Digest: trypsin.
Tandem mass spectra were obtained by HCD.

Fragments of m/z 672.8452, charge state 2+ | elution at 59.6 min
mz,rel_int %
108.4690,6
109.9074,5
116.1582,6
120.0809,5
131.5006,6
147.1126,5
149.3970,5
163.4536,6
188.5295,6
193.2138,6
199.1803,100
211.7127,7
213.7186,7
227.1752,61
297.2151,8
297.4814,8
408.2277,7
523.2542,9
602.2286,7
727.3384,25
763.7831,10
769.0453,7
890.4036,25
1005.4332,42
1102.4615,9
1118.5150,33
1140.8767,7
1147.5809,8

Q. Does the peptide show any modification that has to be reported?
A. No modification to report.

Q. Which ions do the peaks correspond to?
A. 120.08 immonium F, 147.11 y1, 199.18 a2, 227.18 b2, 408.23 y3, 523.25 y4, 727.34 y6, 890.40 y7, 1005.43 y8, 1118.52 y9

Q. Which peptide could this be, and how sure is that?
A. ILIDYGFDNFK, confident, 99%

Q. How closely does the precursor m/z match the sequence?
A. Theoretical m/z 672.8454; mass error -0.2 ppm.

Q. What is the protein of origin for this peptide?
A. serine-type D-Ala-D-Ala carboxypeptidase (dacF1, Q182I4), residues 280 to 290.